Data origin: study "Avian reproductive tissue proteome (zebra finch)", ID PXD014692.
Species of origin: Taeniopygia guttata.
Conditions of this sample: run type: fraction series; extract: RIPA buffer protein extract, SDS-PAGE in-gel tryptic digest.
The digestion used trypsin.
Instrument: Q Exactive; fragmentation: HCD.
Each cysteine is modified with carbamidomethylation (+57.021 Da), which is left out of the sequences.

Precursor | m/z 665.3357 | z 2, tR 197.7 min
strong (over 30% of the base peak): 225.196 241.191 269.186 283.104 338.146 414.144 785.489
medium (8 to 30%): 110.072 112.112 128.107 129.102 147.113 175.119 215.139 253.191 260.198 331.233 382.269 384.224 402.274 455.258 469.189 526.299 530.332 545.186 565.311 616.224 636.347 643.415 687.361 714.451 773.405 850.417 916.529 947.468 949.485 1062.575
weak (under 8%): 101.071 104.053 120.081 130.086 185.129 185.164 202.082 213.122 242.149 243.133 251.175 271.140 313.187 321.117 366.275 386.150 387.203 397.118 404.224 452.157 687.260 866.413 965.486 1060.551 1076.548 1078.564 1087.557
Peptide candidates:
1. (-17.03)-QGNMMAALQAALK, 0.99
Calculated mass: 1328.6581 Da
Cleavages seen: 10 of 12
Protein: Actin-related protein 2/3 complex subunit 5 (ARPC5, H0Z0A8)
Organism: Taeniopygia guttata
Observed mass: 1328.657 Da
Order taken from the database: Q1-N3
Labelled peaks: 101.071 -> Q immonium; 104.053 -> M immonium; 129.102 -> y1-H2O; 130.086 -> y1-NH3; 147.113 -> y1; 185.129 -> internal AL; 242.149 -> internal LQ; 260.198 -> y2; 271.140 -> internal QAA; 283.104 -> b3; 313.187 -> internal ALQ; 331.233 -> y3; 384.224 -> internal AALQ; 386.150 -> a4; 397.118 -> b4-NH3; 402.274 -> y4; 414.144 -> b4; 530.332 -> y5; 545.186 -> b5; 616.224 -> b6; 643.415 -> y6; 687.260 -> b7; 714.451 -> y7; 785.489 -> y8; 916.529 -> y9